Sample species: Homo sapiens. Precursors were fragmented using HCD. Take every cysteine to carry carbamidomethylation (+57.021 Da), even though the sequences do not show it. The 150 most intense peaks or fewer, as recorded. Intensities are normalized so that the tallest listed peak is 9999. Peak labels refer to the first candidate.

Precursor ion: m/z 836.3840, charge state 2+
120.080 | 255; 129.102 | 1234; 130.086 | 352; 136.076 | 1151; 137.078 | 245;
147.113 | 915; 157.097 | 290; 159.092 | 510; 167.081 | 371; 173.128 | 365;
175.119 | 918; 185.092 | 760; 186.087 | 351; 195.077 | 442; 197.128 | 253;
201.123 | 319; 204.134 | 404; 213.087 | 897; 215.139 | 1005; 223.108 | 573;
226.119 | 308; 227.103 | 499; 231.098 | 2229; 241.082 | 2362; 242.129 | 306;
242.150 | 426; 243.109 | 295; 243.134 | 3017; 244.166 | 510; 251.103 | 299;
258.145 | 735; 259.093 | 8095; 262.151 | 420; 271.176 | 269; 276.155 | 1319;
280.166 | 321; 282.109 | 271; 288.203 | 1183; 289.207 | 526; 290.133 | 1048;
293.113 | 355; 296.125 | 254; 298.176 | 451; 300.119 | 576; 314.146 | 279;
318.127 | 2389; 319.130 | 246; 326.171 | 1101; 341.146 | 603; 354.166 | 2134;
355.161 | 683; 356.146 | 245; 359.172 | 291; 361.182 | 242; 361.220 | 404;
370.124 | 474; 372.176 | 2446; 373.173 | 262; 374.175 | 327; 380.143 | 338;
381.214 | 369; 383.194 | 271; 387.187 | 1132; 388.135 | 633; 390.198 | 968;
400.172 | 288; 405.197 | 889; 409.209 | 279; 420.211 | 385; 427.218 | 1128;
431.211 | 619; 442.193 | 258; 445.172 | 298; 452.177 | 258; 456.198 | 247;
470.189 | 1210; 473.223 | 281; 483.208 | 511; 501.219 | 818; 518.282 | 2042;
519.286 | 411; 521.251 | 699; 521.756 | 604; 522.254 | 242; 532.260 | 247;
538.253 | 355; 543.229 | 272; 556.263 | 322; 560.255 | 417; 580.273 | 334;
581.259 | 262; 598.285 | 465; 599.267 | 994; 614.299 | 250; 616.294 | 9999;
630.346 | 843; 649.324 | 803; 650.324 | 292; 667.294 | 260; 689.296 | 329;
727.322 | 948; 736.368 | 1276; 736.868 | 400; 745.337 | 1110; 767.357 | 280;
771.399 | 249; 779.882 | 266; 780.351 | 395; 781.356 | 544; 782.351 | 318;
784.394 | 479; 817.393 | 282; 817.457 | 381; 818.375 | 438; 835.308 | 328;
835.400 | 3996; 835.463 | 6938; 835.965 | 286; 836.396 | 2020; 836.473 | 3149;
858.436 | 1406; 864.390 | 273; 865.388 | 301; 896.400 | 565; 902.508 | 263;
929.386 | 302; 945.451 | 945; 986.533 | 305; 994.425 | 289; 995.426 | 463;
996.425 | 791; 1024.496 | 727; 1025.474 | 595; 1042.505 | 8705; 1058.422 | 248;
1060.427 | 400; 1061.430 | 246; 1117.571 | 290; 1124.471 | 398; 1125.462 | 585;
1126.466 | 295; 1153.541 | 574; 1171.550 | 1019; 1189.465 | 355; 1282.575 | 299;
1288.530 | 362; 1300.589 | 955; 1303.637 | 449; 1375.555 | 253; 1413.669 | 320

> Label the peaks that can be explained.
129.102 is y1-H2O+, 130.086 is y1-NH3+, 147.113 is y1+, 157.097 is internal-PS-CO, 167.081 is internal-PS-H2O, 173.128 is internal-SL-CO, 185.092 is internal-PS, 201.123 is internal-SL, 215.139 is internal-EI-CO, 227.103 is internal-EP, 231.098 is a2+, 241.082 is b2-H2O+, 243.134 is internal-EI, 258.145 is y2-H2O+, 259.093 is b2+, 276.155 is y2+, 280.166 is internal-PSL-H2O, 298.176 is internal-PSL, 341.146 is internal-PEN, 354.166 is b3-H2O+, 356.146 is internal-EEP, 372.176 is b3+, 373.173 is y3-NH3+, 390.198 is y3+, 427.218 is internal-EPSL, 470.189 is internal-EPEN, 473.223 is a4+, 483.208 is b4-H2O+, 501.219 is b4+, 598.285 is y5-H2O+, 599.267 is y5-NH3+, 616.294 is y5+, 727.322 is b6+, 745.337 is y6+, 945.451 is y8+, 1024.496 is y9-H2O+, 1025.474 is y9-NH3+, 1042.505 is y9+, 1171.550 is y10+, 1282.575 is b11+, 1300.589 is y11+, 1413.669 is y12+

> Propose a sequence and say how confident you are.
Q(deam)EIEEPSLEPENEK
Probability correct: 99%

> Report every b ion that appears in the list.
b2, b3, b4, b6 and b11.

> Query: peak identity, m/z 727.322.
The peak at m/z 727.322 belongs to b6+, i.e. the first 6 residues (QEIEEP), charge 1+.